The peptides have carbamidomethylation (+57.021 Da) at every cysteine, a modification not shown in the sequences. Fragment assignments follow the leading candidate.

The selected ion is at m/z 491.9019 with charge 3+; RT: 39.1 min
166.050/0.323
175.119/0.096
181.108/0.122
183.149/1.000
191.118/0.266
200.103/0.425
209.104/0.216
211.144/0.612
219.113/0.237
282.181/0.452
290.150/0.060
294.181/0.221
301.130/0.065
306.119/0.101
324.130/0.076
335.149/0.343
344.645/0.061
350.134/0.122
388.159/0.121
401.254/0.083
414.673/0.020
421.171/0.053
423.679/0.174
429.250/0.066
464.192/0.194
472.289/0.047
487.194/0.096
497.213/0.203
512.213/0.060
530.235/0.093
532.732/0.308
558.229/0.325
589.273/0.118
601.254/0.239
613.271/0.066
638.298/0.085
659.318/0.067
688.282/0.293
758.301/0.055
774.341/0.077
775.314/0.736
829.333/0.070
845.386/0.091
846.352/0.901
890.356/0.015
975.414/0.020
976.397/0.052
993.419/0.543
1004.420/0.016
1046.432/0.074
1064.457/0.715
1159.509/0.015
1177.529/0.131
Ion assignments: y1+ = 175.119, y2+ = 335.149, y3+ = 464.192, y4+ = 601.254, y4++ = 301.130, y5+ = 688.282, y5++ = 344.645, y6+ = 775.314, y6++ = 388.159, y7+ = 846.352, y7++ = 423.679, y8+ = 993.419, y8++ = 497.213, y9+ = 1064.457, y9++ = 532.732, y10++ = 589.273, b2+ = 200.103, y7-H2O++ = 414.673, y8-H2O+ = 975.414, y8-NH3+ = 976.397, int. PL-CO = 183.149, int. AF-CO = 191.118, int. PL = 211.144, int. AF = 219.113, int. PLA = 282.181, int. AFA = 290.150, int. PLAF = 429.250
ID: AQPLAFASSHECR, confident
Chemical formula: C62H96N20O20S
Calculated mass: 1472.6830 Da
Error: +0.6 ppm
Explained intensity: 75%
Bonds covered: 11 of 12
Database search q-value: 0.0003
Order not shown by the fragments: A1-Q2

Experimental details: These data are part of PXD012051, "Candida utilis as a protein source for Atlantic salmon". The material is from Salmo salar. Digestion was done with trypsin. Analysis was carried out on Q Exactive.